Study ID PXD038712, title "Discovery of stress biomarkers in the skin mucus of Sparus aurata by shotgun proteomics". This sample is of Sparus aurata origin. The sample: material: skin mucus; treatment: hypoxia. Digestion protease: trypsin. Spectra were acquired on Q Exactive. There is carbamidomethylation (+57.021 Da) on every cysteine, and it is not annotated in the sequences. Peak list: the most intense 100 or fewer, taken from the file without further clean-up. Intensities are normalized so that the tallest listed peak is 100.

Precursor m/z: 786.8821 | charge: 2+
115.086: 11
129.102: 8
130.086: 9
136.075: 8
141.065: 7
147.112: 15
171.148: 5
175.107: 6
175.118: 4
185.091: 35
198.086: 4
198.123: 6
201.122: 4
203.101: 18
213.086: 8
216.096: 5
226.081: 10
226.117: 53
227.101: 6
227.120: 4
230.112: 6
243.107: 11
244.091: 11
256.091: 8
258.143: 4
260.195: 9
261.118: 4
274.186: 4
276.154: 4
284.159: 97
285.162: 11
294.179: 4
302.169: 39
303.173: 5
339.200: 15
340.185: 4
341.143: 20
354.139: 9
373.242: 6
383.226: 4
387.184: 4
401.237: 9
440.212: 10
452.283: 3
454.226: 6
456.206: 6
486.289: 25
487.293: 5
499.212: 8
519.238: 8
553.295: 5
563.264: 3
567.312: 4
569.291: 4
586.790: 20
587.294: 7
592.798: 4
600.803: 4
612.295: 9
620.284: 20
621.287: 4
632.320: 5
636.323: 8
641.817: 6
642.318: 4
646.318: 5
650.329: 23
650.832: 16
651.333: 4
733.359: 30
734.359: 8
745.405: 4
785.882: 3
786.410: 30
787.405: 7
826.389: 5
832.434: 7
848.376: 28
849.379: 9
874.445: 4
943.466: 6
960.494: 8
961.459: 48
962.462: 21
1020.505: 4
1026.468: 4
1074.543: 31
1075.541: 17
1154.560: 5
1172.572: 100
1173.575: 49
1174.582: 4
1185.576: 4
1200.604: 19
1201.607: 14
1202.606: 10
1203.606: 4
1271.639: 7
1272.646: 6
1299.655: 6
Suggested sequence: ASDPQILDSCPEIK
Chance of being right: 0.99
Monoisotopic mass: 1571.7501 Da | Precursor mass error: -0.3 ppm | Intensity explained: 31% | Neutral mass: 1571.750 Da | Stretches of unproven order: A1-D3, P4-Q5, D8-S9, P11-E12
Fragment annotation:
y8 961.459
y9 1074.543
y7 848.376
y4 486.289
y11^2 650.329
y8+i 962.462
int. DPQ 341.143
y9+i 1075.541
y11^2+i 650.832
int. PQI 339.200
y1 147.112
y7+i 849.379
b6 612.295
y1-NH3 130.086
y2 260.195
y1-H2O 129.102
b5 499.212
b3-H2O 256.091
b2-H2O 141.065
y11 1299.655
int. DPQI 454.226
y11-NH3^2 641.817
y4+i 487.293
y5 646.318
int. PQILD 567.312
y11^2+2i 651.333
y10-NH3 1185.576
int. PEI 340.185
y11-NH3^2+i 642.318
y10-H2O^2 592.798
int. PQIL 452.283
Probably mixed in: TTVVPDQVLGTDAEK (2+, m/z 786.91): b2 203.101, y2 276.154, b3 302.169, b4 401.237, y5 563.264, y6 620.284, y8 832.434, y9 960.494, y11 1172.572, y12 1271.639